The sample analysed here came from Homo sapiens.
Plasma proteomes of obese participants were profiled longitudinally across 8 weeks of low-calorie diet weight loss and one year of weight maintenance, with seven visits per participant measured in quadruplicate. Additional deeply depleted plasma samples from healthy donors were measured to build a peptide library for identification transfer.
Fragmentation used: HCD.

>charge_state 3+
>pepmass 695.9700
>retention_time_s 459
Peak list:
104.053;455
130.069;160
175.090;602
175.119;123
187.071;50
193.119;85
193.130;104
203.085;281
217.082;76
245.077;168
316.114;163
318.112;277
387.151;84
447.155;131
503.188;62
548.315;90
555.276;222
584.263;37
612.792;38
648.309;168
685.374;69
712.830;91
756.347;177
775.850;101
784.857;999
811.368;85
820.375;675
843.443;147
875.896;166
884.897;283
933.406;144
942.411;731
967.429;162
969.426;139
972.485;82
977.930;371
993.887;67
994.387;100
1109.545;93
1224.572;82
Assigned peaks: y5 at 548.32, y6 at 685.37, y8 at 843.44, y9 at 972.49, y10 at 1109.55, y10²⁺ at 555.28, y11 at 1224.57, y11²⁺ at 612.79, y12²⁺ at 648.31, y13²⁺ at 712.83, y14²⁺ at 756.35, y15²⁺ at 784.86, y16²⁺ at 820.38, y17²⁺ at 884.90, y18²⁺ at 942.41, y19²⁺ at 977.93, b2 at 203.09, b3 at 318.11, b4 at 447.16, y15-H2O²⁺ at 775.85, y16-H2O²⁺ at 811.37, y17-H2O²⁺ at 875.90, y18-H2O²⁺ at 933.41, a2 at 175.09, AD internal at 187.07, SE internal at 217.08, DE internal at 245.08, ADE internal at 316.11, ADEA internal at 387.15, immonium M at 104.05
Interpretation: MADEAGSEADHEGTHSTKRG - 0.99
Modifications: none
Molecular formula: C81H128N28O35S
Calculated mass: 2084.8818 Da
Mass error: +3.1 ppm
Intensity explained: 87%
Bond coverage: 14 of 19
Taxon: Homo sapiens